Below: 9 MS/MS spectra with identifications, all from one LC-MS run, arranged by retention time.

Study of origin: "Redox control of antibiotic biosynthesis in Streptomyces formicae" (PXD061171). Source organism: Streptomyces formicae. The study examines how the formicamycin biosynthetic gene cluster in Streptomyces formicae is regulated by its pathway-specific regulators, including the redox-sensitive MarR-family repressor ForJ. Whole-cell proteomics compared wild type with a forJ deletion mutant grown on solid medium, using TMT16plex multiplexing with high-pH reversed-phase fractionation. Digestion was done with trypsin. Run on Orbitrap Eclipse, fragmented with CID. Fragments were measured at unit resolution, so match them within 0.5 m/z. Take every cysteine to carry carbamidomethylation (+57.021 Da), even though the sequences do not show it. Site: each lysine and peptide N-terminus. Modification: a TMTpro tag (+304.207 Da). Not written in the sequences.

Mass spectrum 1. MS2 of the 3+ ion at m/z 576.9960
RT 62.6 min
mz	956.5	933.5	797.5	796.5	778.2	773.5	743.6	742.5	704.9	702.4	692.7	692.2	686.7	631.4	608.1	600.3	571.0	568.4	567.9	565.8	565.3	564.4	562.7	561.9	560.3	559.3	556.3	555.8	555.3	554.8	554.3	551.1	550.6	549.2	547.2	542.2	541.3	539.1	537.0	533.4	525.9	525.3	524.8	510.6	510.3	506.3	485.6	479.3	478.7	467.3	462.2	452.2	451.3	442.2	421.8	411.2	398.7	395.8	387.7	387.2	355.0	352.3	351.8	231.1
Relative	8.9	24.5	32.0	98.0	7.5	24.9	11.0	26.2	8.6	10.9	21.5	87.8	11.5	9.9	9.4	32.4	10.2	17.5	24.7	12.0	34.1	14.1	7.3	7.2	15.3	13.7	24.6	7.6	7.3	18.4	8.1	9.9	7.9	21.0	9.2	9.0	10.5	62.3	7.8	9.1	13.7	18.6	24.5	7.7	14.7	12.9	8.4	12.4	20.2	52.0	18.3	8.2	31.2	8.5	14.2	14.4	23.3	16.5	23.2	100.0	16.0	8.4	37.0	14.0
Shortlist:
* AALAAACPVPTVQR - 0.85
Modified residues: only the fixed ones
Error: -0.9 ppm
Bonds covered: 7 of 13
Species: Streptomyces formicae
Cleavage: one end was not made by the enzyme
Annotation: 351.8 = b_5++; 398.7 = y_7++; 467.3 = b_7++; 478.7 = y_8++; 560.3 = b_3; 565.3 = b_9++; 600.3 = y_5; 631.4 = b_4; 702.4 = b_5; 773.5 = b_6; 778.2 = b_13++; 796.5 = y_7; 797.5 = y_7 M+1; 933.5 = b_7; 956.5 = y_8

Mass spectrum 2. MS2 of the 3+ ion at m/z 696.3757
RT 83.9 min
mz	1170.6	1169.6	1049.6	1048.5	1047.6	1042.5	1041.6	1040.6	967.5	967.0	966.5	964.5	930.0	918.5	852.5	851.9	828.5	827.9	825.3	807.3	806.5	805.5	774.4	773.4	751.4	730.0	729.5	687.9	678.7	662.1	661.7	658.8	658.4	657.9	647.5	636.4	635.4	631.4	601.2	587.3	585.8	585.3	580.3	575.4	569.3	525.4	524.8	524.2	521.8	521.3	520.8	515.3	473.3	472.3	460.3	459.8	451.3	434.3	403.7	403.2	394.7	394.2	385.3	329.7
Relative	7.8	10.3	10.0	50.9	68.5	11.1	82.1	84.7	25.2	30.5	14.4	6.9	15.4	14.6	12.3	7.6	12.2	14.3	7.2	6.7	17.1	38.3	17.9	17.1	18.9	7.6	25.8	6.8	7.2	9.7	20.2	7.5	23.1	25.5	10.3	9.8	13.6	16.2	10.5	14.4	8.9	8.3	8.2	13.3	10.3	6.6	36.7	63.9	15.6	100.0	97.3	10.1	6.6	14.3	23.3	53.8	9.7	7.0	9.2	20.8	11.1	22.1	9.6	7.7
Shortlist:
* AAQTELEPGLWDSPLR - 0.99
Modified residues: only the fixed ones
Error: +1.6 ppm
Bonds covered: 8 of 15
Species: Streptomyces formicae
Cleavage: one end was not made by the enzyme
Annotation: 385.3 = y_3; 459.8 = b_6++; 472.3 = y_4 or y_8++; 520.8 = y_9++; 524.2 = b_7++; 569.3 = y_5-H2O; 575.4 = b_3; 585.3 = y_10++; 587.3 = y_5; 601.2 = b_9++; 657.9 = b_10++; 773.4 = y_6; 805.5 = b_5; 806.5 = b_5 M+1; 851.9 = b_13++; 918.5 = b_6; 1040.6 = y_9; 1047.6 = b_7; 1048.5 = b_7 M+1; 1169.6 = y_10; 1170.6 = y_10 M+1

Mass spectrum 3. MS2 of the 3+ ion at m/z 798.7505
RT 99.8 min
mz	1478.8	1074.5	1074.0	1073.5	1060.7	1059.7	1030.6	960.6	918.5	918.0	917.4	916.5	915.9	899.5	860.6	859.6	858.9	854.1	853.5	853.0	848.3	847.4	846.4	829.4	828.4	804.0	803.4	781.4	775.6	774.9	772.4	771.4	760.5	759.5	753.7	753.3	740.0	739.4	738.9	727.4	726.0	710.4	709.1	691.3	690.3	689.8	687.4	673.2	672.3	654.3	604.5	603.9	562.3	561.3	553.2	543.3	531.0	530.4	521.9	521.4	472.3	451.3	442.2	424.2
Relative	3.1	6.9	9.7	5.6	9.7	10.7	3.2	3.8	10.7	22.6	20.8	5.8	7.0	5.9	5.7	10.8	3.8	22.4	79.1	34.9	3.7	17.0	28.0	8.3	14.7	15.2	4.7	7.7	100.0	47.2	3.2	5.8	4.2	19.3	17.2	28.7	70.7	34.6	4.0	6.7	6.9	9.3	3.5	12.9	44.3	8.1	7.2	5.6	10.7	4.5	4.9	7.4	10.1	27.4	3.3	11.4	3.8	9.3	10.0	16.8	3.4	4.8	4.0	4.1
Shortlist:
* VLDGAVTVFDGVAGVEPQSET - 0.99
Modified residues: only the fixed ones
Error: +0.4 ppm
Bonds covered: 12 of 20
Species: Streptomyces formicae
Cleavage: one end was not made by the enzyme
Annotation: 530.4 = b_8++; 543.3 = y_5-H2O; 561.3 = y_5; 562.3 = y_5 M+1; 604.5 = a_3; 672.3 = y_6-H2O; 673.2 = y_6-H2O M+1; 689.8 = b_11++; 690.3 = y_6; 691.3 = y_6 M+1; 739.4 = b_12++; 760.5 = b_5; 771.4 = y_7-H2O; 774.9 = b_13++; 803.4 = b_14++; 828.4 = y_8-H2O; 846.4 = y_8; 847.4 = y_8 M+1; 853.5 = b_15++; 859.6 = b_6; 860.6 = b_6 M+1; 899.5 = y_9-H2O; 917.4 = y_9; 918.0 = b_16++; 960.6 = b_7; 1059.7 = b_8; 1073.5 = y_11; 1074.0 = b_19++

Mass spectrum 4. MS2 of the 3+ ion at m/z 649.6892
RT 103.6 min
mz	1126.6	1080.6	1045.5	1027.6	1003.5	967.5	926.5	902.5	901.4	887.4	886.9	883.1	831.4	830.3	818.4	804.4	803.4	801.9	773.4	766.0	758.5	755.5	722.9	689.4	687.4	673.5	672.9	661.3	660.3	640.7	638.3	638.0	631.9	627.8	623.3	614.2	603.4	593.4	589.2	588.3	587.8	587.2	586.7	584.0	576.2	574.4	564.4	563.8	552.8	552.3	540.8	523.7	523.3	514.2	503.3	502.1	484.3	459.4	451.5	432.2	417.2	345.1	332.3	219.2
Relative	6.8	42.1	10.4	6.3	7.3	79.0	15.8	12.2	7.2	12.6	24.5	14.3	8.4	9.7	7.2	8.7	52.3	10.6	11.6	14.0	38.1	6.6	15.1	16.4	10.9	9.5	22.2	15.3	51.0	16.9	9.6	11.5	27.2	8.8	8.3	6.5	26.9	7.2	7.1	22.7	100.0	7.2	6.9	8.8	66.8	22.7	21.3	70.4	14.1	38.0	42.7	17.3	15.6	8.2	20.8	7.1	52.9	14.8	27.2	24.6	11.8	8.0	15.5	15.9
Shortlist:
* GVIDEVEGALGWELR - 0.90
Modified residues: only the fixed ones
Error: +1.2 ppm
Bonds covered: 11 of 14
Species: Streptomyces formicae
Cleavage: one end was not made by the enzyme
Annotation: 417.2 = y_3; 451.5 = y_8++; 523.7 = b_7++; 552.3 = b_8++; 574.4 = b_3; 587.8 = b_9++; 603.4 = y_4; 660.3 = y_5; 661.3 = y_5 M+1; 672.9 = b_11++; 687.4 = y_12++; 689.4 = b_4; 755.5 = y_6-H2O; 766.0 = b_12++; 773.4 = y_6; 818.4 = b_5; 830.3 = b_13++; 886.9 = b_14++; 901.4 = y_8

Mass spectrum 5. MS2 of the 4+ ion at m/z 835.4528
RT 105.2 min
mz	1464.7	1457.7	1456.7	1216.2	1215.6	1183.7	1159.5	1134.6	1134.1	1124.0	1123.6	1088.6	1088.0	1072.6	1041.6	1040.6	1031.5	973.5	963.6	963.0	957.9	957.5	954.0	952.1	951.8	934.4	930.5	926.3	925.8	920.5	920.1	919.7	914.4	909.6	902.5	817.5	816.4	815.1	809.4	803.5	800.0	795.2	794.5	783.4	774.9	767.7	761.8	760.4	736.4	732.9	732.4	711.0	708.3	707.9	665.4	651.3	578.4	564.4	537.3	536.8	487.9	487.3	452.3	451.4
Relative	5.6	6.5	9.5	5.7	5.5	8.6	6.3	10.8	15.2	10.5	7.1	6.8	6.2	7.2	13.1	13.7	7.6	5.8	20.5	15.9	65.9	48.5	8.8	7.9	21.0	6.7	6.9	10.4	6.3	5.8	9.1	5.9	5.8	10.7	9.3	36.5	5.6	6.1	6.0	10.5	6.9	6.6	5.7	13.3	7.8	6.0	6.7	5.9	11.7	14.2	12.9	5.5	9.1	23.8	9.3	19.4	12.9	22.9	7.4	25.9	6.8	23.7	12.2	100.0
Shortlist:
* ATTPQVAVNDIGNEEAFLAAIDETIK - 0.90
Modified residues: only the fixed ones
Error: -2.4 ppm
Bonds covered: 16 of 25
Cleavage: one end was not made by the enzyme
Annotation: 451.4 = y_1; 452.3 = y_1 M+1; 564.4 = y_2; 578.4 = b_3; 665.4 = y_3; 736.4 = b_12++; 794.5 = y_4; 803.5 = b_5; 902.5 = b_6; 909.6 = y_5; 954.0 = y_15-H2O++; 957.9 = b_16++; 963.0 = y_15++; 973.5 = b_7; 1031.5 = b_17++; 1072.6 = b_8; 1088.0 = b_18++; 1124.0 = b_19++; 1134.1 = y_18++; 1183.7 = y_19++; 1215.6 = b_21++

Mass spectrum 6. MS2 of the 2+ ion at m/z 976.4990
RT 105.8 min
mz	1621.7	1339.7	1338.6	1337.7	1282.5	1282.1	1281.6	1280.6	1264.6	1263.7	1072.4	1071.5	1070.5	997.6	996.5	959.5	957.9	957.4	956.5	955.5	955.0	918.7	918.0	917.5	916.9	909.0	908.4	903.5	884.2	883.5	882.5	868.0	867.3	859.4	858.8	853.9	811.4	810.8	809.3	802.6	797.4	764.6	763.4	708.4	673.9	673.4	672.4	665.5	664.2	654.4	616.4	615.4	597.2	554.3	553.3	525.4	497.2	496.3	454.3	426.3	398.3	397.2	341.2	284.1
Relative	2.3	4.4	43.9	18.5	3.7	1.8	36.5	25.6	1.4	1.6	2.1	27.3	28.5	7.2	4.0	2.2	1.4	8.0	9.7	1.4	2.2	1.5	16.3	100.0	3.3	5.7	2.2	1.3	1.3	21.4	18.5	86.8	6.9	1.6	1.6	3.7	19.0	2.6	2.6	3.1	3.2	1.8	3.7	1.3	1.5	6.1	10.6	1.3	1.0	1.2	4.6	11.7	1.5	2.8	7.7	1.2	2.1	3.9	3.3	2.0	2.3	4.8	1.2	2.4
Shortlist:
* NCETFNPLGPWLVT - 0.90
Modified residues: only the fixed ones
Error: +0.0 ppm
Bonds covered: 5 of 13
Cleavage: one end was not made by the enzyme
Annotation: 615.4 = y_5; 616.4 = y_5 M+1; 672.4 = y_6; 673.4 = y_6 M+1; 809.3 = b_4; 882.5 = y_8; 956.5 = b_5; 996.5 = y_9; 1070.5 = b_6; 1280.6 = b_8; 1337.7 = b_9

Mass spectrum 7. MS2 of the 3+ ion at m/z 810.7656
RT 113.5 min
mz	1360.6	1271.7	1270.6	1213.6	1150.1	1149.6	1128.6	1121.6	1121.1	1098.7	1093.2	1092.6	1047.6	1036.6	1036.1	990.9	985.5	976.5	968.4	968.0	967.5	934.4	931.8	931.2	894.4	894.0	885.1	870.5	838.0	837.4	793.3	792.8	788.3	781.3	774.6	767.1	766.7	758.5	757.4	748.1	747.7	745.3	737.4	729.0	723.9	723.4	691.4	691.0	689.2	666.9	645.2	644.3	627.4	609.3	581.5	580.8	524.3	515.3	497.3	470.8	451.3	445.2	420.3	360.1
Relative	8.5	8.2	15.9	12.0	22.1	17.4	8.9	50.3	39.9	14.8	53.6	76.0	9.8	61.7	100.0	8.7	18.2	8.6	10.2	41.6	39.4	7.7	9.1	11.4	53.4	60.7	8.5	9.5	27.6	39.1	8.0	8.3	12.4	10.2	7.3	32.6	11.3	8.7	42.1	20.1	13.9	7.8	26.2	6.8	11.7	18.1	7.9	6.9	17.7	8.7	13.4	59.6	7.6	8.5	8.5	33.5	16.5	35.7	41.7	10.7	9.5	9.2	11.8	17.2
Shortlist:
* DPATVTSALGDLDLLFHLGGN - 0.99
Modified residues: only the fixed ones
Error: -0.5 ppm
Bonds covered: 16 of 20
Species: Streptomyces formicae
Cleavage: one end was not made by the enzyme
Annotation: 360.1 = y_4; 420.3 = b_1; 497.3 = y_5; 609.3 = b_10++; 644.3 = y_6; 645.2 = y_6 M+1; 666.9 = b_11++; 723.4 = b_12++; 757.4 = y_7; 758.5 = y_7 M+1; 788.3 = b_5; 837.4 = b_14++; 870.5 = y_8; 885.1 = b_15-H2O++; 894.0 = b_15++; 968.0 = b_16++; 976.5 = b_7; 985.5 = y_9; 1036.1 = b_17++; 1047.6 = b_8; 1092.6 = b_18++; 1098.7 = y_10; 1121.1 = b_19++; 1150.1 = b_20++; 1213.6 = y_11; 1270.6 = y_12; 1271.7 = y_12 M+1

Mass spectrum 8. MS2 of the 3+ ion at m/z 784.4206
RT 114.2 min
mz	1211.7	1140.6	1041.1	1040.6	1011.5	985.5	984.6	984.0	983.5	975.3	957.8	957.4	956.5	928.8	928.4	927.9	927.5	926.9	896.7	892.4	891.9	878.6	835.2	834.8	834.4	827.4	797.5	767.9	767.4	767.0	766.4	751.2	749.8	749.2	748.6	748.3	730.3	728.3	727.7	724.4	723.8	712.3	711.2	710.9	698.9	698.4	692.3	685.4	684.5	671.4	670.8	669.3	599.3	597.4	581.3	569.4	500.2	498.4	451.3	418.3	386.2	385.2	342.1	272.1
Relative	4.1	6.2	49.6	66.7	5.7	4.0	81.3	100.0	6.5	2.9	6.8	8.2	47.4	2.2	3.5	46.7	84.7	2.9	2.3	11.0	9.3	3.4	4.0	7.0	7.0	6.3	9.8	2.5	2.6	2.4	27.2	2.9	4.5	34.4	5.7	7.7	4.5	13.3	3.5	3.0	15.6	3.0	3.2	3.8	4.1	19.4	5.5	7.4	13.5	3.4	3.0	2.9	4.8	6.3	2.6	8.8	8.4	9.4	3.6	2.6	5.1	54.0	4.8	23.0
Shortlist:
* LFDFEPSAEDVLDALLPR - 0.99
Modified residues: only the fixed ones
Error: +0.8 ppm
Bonds covered: 10 of 17
Species: Streptomyces formicae
Cleavage: one end was not made by the enzyme
Annotation: 272.1 = y_2; 385.2 = y_3; 386.2 = y_3 M+1; 418.3 = b_1; 498.4 = y_4; 569.4 = y_5; 670.8 = b_9++; 684.5 = y_6; 685.4 = y_6 M+1; 698.4 = y_13++; 728.3 = b_10++; 797.5 = y_7; 878.6 = y_8-H2O; 892.4 = b_13++; 927.5 = b_14++; 956.5 = b_5; 957.4 = b_5 M+1; 984.0 = b_15++; 1040.6 = b_16++

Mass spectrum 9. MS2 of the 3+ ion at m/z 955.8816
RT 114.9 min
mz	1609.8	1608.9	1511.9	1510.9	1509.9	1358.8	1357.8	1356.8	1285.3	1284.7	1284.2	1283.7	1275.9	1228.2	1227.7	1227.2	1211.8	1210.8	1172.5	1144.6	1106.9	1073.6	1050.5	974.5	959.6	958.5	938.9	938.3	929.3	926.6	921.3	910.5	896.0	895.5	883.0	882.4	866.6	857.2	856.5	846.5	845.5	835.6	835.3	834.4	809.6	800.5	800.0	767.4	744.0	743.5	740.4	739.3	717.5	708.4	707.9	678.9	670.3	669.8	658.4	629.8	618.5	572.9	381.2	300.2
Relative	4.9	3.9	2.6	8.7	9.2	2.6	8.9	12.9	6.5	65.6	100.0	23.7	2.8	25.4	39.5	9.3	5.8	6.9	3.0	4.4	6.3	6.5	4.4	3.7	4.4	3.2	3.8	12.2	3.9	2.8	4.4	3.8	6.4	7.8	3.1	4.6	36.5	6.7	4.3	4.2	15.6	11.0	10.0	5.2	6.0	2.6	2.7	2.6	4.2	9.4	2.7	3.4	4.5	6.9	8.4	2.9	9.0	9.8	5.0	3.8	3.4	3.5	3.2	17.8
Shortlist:
* EIAVGALPDSVPFEQGAILQLLPLA - 0.90
Modified residues: only the fixed ones
Error: +0.2 ppm
Bonds covered: 9 of 24
Species: Streptomyces formicae
Cleavage: one end was not made by the enzyme
Annotation: 300.2 = y_3; 618.5 = b_3; 717.5 = b_4; 767.4 = y_7; 845.5 = b_6; 846.5 = b_6 M+1; 856.5 = b_14-H2O++; 1106.9 = b_19++; 1227.7 = b_21++; 1284.2 = b_22++; 1356.8 = b_11; 1357.8 = b_11 M+1; 1509.9 = y_14; 1510.9 = y_14 M+1; 1608.9 = y_15